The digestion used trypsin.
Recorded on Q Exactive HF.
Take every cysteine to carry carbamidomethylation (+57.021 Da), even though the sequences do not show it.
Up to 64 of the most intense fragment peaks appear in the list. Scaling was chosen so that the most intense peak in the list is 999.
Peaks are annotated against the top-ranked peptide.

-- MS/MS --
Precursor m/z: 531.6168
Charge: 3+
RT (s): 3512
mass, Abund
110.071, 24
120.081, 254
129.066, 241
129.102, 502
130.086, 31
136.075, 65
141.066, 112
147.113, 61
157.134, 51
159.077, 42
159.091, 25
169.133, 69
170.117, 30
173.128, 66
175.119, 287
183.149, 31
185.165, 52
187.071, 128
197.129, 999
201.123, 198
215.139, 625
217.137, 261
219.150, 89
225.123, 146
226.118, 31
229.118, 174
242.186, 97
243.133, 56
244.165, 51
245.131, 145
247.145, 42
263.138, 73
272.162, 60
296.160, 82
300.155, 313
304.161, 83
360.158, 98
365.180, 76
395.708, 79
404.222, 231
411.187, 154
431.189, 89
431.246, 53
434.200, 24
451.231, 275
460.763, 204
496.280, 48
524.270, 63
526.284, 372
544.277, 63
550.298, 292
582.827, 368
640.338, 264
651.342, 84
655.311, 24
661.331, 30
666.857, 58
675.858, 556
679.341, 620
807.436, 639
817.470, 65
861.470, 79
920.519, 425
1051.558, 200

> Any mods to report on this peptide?
No modifications to list.

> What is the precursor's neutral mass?
Neutral mass: 1591.829 Da; formula: (m/z − 1.00728) × 3.

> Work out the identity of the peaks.
ion	m/z
y1 +R	175.12
y2 +E	304.16
y3 +F	451.23
y3^2	226.12
y4 +V	550.30
y5 +E	679.34
y6 +K	807.44
y6^2	404.22
y7 +L	920.52
y7^2	460.76
y8 +M	1051.56
y8^2	526.28
y9^2 +I	582.83
y10^2 +D	640.34
y11^2 +A	675.86
b2 +EI	243.13
y3-NH3	434.20
y5-H2O	661.33
y6-NH3^2	395.71
y11-H2O^2	666.86
b2-H2O	225.12
b3-H2O	296.16
b4-H2O	411.19
b5-H2O	524.27
b6-H2O	655.31
a2	215.14
int(AD-CO)	159.08
int(AD)	187.07
int(DI-CO)	201.12
int(IM-CO)	217.14
int(VF-CO)	219.15
int(DI)	229.12
int(LK)	242.19
int(IM)	245.13
int(VF)	247.15
int(IAD)	300.16
int(DIM)	360.16
immonium F	120.08

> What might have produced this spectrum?
EIADIMLKEVFER, probability 99%